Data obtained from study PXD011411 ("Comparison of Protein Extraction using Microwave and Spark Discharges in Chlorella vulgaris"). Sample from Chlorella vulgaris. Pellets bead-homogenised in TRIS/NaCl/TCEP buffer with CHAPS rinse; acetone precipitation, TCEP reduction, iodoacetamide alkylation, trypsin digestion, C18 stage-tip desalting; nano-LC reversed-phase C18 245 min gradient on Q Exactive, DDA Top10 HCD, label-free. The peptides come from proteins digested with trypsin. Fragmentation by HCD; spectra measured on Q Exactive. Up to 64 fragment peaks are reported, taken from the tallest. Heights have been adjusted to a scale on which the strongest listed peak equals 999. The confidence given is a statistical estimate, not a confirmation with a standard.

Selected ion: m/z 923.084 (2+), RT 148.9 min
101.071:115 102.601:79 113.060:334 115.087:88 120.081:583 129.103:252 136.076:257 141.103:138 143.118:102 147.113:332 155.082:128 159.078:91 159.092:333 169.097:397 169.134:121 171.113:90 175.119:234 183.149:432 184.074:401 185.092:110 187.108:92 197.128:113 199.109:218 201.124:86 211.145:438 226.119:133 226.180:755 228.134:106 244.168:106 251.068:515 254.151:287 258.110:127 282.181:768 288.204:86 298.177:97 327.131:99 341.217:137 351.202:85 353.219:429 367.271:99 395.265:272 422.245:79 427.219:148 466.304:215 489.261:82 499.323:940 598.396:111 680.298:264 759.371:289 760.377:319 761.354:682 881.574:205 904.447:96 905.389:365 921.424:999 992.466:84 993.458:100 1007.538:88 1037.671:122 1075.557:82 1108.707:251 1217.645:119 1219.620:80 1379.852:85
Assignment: AIPLALSAAGVALVVPGVVK - probable, 90%
Mods: none; Monoisotopic mass: 1844.1499 Da; Matched intensity: 30%; Bonds covered: 9 of 19; From protein: Uncharacterized protein (D9Q98_002812, A0A9D4YZ72); Position in protein: 46-65; Protein's organism: Chlorella vulgaris; Observed mass: 1844.153 Da; Residues the ladder does not order: A1-P3, L6-A8, G10-V11, A12-V14, P16-V19
Peak assignments:
y5+ 499.323
b3+ 282.181
internal-VVPG 353.219
y1+ 147.113
internal-VPG 254.151
b4+ 395.265
y1-H2O+ 129.103
y12+ 1108.707
b5+ 466.304
y9+ 881.574
internal-GVAL 341.217
y11+ 1037.671
y6+ 598.396
internal-AGV 228.134
a4+ 367.271
y15+ 1379.852